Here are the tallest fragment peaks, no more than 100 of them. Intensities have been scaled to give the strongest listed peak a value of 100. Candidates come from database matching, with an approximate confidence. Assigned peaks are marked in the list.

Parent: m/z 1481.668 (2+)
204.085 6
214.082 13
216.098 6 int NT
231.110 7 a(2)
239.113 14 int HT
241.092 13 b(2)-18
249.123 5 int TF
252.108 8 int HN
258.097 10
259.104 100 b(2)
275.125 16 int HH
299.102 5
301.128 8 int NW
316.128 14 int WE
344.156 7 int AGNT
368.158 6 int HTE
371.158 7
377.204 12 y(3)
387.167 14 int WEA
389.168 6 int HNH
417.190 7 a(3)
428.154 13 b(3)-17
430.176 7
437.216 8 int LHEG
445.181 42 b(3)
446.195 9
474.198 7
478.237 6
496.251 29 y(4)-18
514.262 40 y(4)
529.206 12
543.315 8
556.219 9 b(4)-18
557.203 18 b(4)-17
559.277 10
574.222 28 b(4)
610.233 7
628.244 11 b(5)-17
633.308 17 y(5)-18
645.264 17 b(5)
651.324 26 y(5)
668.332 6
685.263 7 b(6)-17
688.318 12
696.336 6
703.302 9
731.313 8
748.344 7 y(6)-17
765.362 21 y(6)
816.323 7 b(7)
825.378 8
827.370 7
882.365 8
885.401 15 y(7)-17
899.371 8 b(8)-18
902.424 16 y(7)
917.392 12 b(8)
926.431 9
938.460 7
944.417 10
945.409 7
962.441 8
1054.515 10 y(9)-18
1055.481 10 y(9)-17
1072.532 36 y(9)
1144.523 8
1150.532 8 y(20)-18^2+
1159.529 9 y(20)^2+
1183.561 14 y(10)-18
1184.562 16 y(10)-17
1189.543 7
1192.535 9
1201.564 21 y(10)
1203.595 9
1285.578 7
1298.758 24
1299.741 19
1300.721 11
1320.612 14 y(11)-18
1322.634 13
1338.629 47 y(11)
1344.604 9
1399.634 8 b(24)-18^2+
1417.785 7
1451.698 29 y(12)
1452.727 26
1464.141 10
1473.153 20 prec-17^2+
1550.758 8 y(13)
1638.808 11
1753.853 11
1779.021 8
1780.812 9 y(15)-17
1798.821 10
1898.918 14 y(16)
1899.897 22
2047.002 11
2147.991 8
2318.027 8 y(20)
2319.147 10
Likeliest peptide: (+57.02)-SNWEAGNTFTC(+57.02)SVLHEGLHNHHTEK (0.75); else something unlisted (0.25)

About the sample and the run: The proteins had been digested by trypsin. Instrument: Q Exactive, HCD.